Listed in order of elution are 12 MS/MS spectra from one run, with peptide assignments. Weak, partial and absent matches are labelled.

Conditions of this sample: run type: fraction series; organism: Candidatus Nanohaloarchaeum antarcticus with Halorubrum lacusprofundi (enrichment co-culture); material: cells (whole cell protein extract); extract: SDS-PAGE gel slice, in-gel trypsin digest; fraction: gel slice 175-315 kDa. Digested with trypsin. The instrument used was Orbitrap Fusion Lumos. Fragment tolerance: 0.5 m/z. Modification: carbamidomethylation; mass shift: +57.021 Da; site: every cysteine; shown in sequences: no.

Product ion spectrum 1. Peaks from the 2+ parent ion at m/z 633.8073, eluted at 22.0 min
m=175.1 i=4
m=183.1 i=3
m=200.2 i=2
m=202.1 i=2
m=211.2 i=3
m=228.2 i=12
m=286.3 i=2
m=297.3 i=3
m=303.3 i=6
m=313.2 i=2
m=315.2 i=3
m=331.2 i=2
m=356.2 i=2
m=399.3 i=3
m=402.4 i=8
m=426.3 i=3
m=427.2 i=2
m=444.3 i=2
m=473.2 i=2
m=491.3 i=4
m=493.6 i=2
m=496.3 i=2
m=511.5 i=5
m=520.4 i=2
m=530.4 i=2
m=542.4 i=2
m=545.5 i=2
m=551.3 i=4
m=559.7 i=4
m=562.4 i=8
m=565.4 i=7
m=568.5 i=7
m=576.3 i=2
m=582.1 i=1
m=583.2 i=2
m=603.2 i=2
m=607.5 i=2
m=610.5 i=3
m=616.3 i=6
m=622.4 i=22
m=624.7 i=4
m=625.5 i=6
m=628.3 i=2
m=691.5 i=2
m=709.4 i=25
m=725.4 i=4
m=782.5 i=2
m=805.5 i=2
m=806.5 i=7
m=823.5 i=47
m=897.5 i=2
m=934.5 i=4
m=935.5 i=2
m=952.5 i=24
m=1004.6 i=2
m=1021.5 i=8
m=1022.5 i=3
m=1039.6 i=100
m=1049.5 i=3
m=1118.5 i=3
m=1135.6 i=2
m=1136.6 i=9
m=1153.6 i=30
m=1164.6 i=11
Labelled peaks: y1 +R (175.1) | y2 +Q (303.3) | y3 +V (402.4) | y4 +Y (565.4) | y5 +G (622.4) | y6 +S (709.4) | y7 +N (823.5) | y8 +E (952.5) | y9 +S (1039.6) | y10 +N (1153.6) | b2 +IN (228.2) | b3 +S (315.2) | b4 +E (444.3) | y7-NH3 (806.5) | y8-H2O (934.5) | y9-H2O (1021.5) | y10-H2O (1135.6) | y10-NH3 (1136.6) | b2-NH3 (211.2) | b3-H2O (297.3) | b4-H2O (426.3) | a2 (200.2)
Proposed sequence: INSENSGYVQR (99%)
Modified residues: none
Precursor neutral mass: 1265.600 Da

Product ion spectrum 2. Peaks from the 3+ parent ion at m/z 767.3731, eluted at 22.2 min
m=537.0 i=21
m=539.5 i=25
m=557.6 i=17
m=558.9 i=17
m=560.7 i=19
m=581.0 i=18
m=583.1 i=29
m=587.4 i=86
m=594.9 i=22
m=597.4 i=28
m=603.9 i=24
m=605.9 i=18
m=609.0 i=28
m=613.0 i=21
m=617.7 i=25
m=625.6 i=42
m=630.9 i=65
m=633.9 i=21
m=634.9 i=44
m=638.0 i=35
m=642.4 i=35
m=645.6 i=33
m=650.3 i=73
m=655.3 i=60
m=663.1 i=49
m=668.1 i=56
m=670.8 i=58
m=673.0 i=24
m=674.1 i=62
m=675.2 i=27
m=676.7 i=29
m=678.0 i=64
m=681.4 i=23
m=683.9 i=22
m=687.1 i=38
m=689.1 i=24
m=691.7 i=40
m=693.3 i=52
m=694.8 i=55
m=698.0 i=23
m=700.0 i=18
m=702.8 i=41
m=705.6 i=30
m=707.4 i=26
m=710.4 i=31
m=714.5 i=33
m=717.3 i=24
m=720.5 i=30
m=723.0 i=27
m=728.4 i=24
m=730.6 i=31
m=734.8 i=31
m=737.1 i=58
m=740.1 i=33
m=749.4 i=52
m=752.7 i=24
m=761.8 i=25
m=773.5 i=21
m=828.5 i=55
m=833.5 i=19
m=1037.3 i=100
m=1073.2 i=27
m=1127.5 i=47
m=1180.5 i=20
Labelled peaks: y11(2+) (587.4) | y14(2+) +PSD (737.1) | y20(2+) (1037.3) | b8 (828.5) | b11 +PSD (1127.5) | b7-H2O (681.4)
Proposed sequence: ARPATMAEPSDGAAETTSQPRR (60%)
Precursor neutral mass: 2299.097 Da

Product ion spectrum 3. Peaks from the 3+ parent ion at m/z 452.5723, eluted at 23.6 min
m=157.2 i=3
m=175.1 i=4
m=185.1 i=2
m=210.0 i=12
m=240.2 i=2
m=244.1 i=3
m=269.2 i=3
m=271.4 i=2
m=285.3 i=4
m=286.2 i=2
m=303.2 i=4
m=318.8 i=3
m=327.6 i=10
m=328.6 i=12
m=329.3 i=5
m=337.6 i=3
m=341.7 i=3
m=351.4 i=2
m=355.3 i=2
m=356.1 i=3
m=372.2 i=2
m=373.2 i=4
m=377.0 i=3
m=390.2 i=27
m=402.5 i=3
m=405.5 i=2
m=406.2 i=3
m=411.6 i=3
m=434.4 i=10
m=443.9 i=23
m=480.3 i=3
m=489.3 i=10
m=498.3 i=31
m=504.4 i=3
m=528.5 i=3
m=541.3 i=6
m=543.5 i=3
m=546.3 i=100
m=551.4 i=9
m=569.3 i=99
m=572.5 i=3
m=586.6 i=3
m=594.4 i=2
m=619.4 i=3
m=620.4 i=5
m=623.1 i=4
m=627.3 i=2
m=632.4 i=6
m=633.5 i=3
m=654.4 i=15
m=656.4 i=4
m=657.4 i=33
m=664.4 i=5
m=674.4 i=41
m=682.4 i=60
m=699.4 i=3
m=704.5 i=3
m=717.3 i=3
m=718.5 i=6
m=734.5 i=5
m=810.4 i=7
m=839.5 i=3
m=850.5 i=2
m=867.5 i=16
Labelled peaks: y1 +R (175.1) | y2 +Q (303.2) | y3 +S (390.2) | y4 +V (489.3) | y5 +G (546.3) | y6 +Q (674.4) | b4 (498.3) | b5 +A (569.3) | b6 +L (682.4) | b7 +Q (810.4) | b8 +G (867.5) | b8(2+) (434.4) | y1-H2O (157.2) | y3-H2O (372.2) | y3-NH3 (373.2) | y6-NH3 (657.4) | y6-H2O(2+) (328.6) | b4-H2O (480.3) | b5-H2O (551.4) | b6-H2O (664.4) | a3 (355.3) | a6 (654.4)
Proposed sequence: ERPDALQGVSQR (99%)
Modified residues: none
Precursor neutral mass: 1354.695 Da

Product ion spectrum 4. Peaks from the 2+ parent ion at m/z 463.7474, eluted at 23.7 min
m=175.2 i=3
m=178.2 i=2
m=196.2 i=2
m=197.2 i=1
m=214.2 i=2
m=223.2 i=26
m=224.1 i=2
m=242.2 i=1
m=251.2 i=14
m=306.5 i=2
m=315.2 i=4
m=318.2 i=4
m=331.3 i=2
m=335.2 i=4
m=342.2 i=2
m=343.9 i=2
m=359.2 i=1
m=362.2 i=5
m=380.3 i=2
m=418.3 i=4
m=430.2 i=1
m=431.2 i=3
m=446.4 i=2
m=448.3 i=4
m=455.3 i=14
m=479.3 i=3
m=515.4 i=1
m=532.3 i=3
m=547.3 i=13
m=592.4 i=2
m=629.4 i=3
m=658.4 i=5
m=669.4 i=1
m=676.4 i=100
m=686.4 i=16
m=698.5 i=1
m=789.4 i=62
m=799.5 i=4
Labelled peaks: y1 +R (175.2) | y2 +C (335.2) | y3 +I (448.3) | y4 +V (547.3) | y5 +E (676.4) | y6 +I (789.4) | b2 +HI (251.2) | b3 +E (380.3) | b4 +V (479.3) | b5 +I (592.4) | y2-NH3 (318.2) | y3-NH3 (431.2) | y5-H2O (658.4) | b3-H2O (362.2) | a2 (223.2)
Proposed sequence: HIEVICR (99%)
Modified residues: only the fixed ones
Precursor neutral mass: 925.480 Da

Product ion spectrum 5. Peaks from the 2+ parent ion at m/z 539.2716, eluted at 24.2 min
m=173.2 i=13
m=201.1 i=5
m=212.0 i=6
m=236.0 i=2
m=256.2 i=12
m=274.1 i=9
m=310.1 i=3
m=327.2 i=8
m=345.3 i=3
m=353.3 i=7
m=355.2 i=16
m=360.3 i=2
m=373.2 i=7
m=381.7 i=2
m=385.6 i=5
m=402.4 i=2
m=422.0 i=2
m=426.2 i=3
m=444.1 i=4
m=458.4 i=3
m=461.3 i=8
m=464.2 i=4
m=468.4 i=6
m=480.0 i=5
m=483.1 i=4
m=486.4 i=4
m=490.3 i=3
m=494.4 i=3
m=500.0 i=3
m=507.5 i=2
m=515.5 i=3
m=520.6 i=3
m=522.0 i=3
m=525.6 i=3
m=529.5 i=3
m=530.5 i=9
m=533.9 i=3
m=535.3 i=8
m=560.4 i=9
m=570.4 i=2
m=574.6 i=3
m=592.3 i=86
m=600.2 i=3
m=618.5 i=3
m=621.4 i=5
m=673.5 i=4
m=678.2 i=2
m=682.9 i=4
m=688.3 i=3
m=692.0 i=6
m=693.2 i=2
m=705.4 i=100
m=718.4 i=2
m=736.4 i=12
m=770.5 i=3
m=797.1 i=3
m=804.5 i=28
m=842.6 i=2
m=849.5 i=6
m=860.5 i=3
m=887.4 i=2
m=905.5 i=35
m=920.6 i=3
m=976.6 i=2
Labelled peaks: y3 +CER (464.2) | y4 +A (535.3) | y5 +G (592.3) | y6 +I (705.4) | y7 +V (804.5) | y8 +T (905.5) | y9 +A (976.6) | b2 +TA (173.2) | b3 +T (274.1) | b4 +V (373.2) | b5 +I (486.4) | y8-H2O (887.4) | b3-H2O (256.2) | b4-H2O (355.2) | b5-H2O (468.4) | a4 (345.3) | a5 (458.4) | precursor-H2O(2+) (530.5)
Proposed sequence: TATVIGACER (99%)
Modified residues: only the fixed ones
Precursor neutral mass: 1076.529 Da

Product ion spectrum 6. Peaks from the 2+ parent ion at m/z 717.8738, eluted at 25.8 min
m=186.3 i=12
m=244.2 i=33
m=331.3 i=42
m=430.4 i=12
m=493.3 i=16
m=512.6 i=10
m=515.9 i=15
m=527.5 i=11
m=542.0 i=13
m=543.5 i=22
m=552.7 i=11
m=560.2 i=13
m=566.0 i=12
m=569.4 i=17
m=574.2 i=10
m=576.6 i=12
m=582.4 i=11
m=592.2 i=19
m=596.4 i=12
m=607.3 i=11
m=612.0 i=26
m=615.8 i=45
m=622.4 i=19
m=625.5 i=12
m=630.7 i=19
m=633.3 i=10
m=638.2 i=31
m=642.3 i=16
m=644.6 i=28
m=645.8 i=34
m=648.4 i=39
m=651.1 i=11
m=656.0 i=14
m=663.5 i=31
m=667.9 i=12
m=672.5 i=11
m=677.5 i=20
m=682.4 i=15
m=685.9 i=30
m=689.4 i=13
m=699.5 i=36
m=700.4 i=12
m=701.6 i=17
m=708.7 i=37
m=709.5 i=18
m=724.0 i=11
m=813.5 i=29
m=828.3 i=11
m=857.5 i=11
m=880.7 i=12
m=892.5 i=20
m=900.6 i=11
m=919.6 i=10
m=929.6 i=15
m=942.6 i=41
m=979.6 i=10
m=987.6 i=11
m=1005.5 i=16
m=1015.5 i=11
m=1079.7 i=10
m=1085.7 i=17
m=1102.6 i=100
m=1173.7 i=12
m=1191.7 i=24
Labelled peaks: y2 +PK (244.2) | y3 +S (331.3) | y4 +V (430.4) | y5 +L (543.5) | y7 +GV (699.5) | y8 +N (813.5) | y9 +E (942.6) | y10 +C (1102.6) | y11(2+) +K (615.8) | y12(2+) +G (644.6) | b4 (493.3) | b5 +E (622.4) | b8 +NGV (892.5) | b9 +L (1005.5) | b11 +VS (1191.7) | y10-NH3 (1085.7) | b9-H2O (987.6) | b11-H2O (1173.7) | precursor-H2O(2+) (708.7) | y7 iso1 (700.4)
Proposed sequence: FGKCENGVLVSPK (99%)
Modified residues: only the fixed ones
Precursor neutral mass: 1433.733 Da

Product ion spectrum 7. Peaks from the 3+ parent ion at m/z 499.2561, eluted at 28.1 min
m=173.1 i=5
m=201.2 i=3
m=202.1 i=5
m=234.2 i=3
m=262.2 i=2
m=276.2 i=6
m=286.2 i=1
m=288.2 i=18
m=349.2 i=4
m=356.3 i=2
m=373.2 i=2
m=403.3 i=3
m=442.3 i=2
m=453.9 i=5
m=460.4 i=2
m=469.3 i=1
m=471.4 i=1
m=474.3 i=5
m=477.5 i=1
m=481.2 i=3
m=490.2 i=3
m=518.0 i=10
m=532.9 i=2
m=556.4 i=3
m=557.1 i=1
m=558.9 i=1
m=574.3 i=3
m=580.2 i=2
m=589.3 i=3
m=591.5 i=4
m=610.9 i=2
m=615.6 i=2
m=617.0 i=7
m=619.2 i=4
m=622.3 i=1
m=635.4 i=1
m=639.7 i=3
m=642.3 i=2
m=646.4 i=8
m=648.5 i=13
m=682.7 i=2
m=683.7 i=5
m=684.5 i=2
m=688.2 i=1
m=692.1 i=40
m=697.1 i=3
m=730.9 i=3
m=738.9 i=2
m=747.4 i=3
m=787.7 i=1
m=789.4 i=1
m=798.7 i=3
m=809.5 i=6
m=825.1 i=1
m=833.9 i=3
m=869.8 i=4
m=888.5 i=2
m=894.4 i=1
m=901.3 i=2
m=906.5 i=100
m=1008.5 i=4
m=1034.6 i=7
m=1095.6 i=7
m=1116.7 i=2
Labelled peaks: y2 +LR (288.2) | y3 +D (403.3) | y4 +A (474.3) | y5 +D (589.3) | y6 +G (646.4) | y7 +Y (809.5) | y8 +P (906.5) | y8(2+) (453.9) | y9 +K (1034.6) | y9(2+) (518.0) | y10(2+) +F (591.5) | y11(2+) +N (648.5) | y12(2+) +S (692.1) | b2 +LS (201.2) | y8-H2O (888.5) | a2 (173.1)
Proposed sequence: LSNFKPYGDADLR (99%)
Modified residues: none
Precursor neutral mass: 1494.746 Da

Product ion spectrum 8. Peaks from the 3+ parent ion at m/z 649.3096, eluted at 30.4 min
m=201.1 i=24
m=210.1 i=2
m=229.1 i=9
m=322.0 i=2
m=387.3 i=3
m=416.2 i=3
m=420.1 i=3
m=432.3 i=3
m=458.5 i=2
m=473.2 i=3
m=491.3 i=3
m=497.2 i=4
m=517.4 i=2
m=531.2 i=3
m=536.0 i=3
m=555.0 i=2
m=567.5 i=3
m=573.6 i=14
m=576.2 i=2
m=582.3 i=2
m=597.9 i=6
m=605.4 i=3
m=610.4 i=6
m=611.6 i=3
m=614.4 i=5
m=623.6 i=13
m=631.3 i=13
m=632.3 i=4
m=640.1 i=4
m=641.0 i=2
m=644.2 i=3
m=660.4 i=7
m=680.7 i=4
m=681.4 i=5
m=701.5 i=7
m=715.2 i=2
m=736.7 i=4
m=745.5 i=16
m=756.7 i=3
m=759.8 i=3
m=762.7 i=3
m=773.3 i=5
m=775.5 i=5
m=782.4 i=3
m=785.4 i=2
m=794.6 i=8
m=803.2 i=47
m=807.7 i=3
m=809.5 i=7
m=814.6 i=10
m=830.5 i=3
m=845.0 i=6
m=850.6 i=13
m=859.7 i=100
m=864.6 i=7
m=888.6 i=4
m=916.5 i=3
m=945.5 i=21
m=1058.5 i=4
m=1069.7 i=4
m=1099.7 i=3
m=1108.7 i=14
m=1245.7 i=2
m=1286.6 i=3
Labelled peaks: y3 +KER (432.3) | y5 +EV (660.4) | y6 +D (775.5) | y7 +L (888.6) | y8 +G (945.5) | y8(2+) (473.2) | y9 +Y (1108.7) | y9(2+) (555.0) | y10 +H (1245.7) | y10(2+) (623.6) | y12(2+) +ED (745.5) | y13(2+) +D (803.2) | y14(2+) +L (859.7) | y14(3+) (573.6) | b2 +DI (229.1) | b6 (701.5) | b9 +HYG (1058.5) | b11 +LD (1286.6) | y14-H2O(2+) (850.6) | a2 (201.1)
Proposed sequence: DILDEDHYGLDEVKER (99%)
Modified residues: none
Precursor neutral mass: 1944.907 Da

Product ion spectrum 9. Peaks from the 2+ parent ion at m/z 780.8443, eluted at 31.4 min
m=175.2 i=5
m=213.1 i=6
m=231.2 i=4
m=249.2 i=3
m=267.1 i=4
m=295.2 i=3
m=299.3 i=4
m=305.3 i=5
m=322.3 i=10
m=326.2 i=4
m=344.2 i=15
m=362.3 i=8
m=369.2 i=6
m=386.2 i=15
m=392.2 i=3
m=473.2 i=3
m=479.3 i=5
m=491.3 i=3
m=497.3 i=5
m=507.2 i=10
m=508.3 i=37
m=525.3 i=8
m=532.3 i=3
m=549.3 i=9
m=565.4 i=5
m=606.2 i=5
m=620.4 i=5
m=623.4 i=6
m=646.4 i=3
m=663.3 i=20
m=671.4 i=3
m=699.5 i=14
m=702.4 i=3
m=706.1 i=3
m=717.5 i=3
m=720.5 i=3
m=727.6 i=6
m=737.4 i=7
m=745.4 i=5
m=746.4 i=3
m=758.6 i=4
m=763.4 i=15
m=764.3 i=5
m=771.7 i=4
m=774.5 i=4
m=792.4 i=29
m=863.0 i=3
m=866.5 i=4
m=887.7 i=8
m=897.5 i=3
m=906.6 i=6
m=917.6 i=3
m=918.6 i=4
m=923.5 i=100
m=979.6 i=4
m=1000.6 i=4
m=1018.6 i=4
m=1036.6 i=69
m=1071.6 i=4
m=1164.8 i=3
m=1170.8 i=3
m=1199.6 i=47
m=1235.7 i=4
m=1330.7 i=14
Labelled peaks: y1 +R (175.2) | y3 +PN (386.2) | y4 +Y (549.3) | y5 +N (663.3) | y6 +E (792.4) | y7 +M (923.5) | y8 +I (1036.6) | y9 +Y (1199.6) | y10 +M (1330.7) | b2 +ET (231.2) | b3 +M (362.3) | b4 +Y (525.3) | y3-NH3 (369.2) | y4-NH3 (532.3) | y5-NH3 (646.4) | y6-H2O (774.5) | y8-H2O (1018.6) | b2-H2O (213.1) | b3-H2O (344.2) | b4-H2O (507.2) | b5-H2O (620.4) | a4 (497.3)
Proposed sequence: ETMYIMENYPNR (99%)
Modified residues: none
Precursor neutral mass: 1559.674 Da

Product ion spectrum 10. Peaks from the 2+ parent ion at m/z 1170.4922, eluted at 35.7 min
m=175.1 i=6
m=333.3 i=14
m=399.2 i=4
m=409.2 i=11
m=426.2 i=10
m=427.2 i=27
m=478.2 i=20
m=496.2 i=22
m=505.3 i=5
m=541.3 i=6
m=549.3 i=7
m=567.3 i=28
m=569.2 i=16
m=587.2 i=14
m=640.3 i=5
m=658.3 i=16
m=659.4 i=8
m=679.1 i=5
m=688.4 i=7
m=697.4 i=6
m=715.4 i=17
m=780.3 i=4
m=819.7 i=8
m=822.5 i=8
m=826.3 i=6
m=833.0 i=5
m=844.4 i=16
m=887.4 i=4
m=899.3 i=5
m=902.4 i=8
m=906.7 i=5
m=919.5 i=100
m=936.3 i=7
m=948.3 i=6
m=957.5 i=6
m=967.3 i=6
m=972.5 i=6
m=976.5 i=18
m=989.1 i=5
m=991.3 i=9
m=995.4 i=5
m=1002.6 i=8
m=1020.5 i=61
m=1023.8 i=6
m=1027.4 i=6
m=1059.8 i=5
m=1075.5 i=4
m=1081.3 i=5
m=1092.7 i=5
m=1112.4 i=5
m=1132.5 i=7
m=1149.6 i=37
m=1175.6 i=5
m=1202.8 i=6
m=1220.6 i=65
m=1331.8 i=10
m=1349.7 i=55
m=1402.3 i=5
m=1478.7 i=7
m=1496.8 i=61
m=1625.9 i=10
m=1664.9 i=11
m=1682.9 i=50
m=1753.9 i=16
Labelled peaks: y1 +R (175.1) | y3 +SA (333.3) | y4 +Y (496.2) | y5 +Y (659.4) | y6 +Y (822.5) | y7 +P (919.5) | y8 +T (1020.5) | y9 +E (1149.6) | y10 +A (1220.6) | y11 +E (1349.7) | y12 +F (1496.8) | y13 +E (1625.9) | y14 +G (1682.9) | y15 +A (1753.9) | y16(2+) +C (957.5) | b4 (427.2) | b5 +C (587.2) | b6 +A (658.3) | b7 +G (715.4) | b8 +E (844.4) | b9 +F (991.3) | y7-NH3 (902.4) | y8-H2O (1002.6) | y9-NH3 (1132.5) | y10-H2O (1202.8) | y11-H2O (1331.8) | y12-H2O (1478.7) | y14-H2O(2+) (833.0) | b4-H2O (409.2) | b5-H2O (569.2) | b6-H2O (640.3) | b7-H2O (697.4) | b8-H2O (826.3) | a4 (399.2)
Proposed sequence: (-17.03)-QVDTCAGEFEAETPYYYSAR (99%)
Modified residues: cyclisation to pyroglutamate on the N-terminus
Precursor neutral mass: 2338.970 Da

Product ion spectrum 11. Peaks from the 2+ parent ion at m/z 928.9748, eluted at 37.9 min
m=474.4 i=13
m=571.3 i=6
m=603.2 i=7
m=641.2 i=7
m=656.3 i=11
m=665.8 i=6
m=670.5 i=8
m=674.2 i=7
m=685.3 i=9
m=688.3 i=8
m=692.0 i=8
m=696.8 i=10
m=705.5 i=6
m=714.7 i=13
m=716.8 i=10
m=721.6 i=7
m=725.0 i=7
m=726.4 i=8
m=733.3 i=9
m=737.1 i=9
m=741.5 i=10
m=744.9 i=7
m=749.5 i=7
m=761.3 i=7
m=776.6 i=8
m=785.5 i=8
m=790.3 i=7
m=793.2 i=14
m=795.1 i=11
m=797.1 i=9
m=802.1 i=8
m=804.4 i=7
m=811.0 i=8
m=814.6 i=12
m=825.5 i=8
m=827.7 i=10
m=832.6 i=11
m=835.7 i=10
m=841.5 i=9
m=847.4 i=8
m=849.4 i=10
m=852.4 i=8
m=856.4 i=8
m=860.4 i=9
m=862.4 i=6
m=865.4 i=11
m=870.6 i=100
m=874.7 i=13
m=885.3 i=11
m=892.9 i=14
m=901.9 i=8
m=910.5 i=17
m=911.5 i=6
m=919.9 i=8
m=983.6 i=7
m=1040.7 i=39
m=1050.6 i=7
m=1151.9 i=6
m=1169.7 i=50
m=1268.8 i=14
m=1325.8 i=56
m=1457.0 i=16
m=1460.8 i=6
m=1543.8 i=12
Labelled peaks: y4 (474.4) | y8 (870.6) | y9 +I (983.6) | y10 +G (1040.7) | y11 +E (1169.7) | y12 +V (1268.8) | y13 +G (1325.8) | y15 +SM (1543.8) | b7 (688.3) | b6-H2O (571.3) | b7-H2O (670.5) | b9-H2O (856.4) | precursor-H2O(2+) (919.9)
Proposed sequence: ELASMGVEGIPGLEGIER (99%)
Modified residues: none
Precursor neutral mass: 1855.935 Da

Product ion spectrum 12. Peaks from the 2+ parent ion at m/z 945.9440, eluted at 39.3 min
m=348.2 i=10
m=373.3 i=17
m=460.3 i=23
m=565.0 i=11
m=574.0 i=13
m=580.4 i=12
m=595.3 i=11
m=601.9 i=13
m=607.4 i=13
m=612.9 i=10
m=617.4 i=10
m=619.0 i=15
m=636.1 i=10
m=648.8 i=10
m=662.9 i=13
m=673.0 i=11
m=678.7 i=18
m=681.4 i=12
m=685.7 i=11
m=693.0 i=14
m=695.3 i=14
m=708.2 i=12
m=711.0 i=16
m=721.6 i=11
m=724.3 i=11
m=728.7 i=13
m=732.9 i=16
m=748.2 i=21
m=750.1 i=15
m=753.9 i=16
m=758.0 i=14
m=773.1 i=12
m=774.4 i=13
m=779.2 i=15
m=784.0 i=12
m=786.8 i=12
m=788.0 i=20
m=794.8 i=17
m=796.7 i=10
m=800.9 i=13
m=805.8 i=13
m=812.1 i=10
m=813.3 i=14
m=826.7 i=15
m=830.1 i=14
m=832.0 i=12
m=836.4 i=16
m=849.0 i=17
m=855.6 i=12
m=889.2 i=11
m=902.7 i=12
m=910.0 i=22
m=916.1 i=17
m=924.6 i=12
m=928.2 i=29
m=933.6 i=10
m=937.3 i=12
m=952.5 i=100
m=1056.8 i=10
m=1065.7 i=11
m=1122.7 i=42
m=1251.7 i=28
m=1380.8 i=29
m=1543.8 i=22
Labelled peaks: y3 +PEK (373.3) | y4 +S (460.3) | y5 +F (607.4) | y7 +TF (855.6) | y8 +P (952.5) | y9 +L (1065.7) | y10 +G (1122.7) | y11 +E (1251.7) | y12 +E (1380.8) | y13 +Y (1543.8) | b3 +EAF (348.2)
Proposed sequence: EAFYEEGLPTFFSPEK (99%)
Modified residues: none
Precursor neutral mass: 1889.873 Da